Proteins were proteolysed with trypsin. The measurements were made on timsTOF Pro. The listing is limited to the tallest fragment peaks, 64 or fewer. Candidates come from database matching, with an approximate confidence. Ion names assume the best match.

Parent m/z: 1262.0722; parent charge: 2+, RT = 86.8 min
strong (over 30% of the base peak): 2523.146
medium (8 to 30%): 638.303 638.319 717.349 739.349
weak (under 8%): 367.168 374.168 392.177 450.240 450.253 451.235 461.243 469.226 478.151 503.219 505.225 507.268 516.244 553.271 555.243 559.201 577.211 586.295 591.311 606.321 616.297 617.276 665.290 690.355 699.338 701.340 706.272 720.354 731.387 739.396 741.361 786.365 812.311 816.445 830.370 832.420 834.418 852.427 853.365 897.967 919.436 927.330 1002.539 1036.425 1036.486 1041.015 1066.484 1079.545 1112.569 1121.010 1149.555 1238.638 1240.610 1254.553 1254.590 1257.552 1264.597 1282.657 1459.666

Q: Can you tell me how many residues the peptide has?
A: 21 residues in total.

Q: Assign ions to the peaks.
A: b3 (374.17), y3 (450.24), internal-PEEL (469.23), b4 (503.22), b5 (616.30), y5 (638.30), b6-H2O (699.34), b6 (717.35), y6 (739.35), b7-H2O (830.37), y7-H2O (834.42), y7 (852.43), b8 (919.44), b9 (1066.48), y9 (1079.55), precursor (2523.15)

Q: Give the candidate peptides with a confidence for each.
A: FPEELTMAFMSC[+57.0215]NLITGMFQR, probability 99%

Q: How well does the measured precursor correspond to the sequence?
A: The theoretical m/z is 1262.0806, which gives an error of -6.6 ppm.

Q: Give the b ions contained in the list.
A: b3, b4, b5, b6, b8 and b9.

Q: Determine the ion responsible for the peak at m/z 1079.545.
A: Ion y9 is the peak at m/z 1079.545: the last 9 residues (NLITGMFQR), charge 1+.

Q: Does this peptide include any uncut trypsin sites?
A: No, none.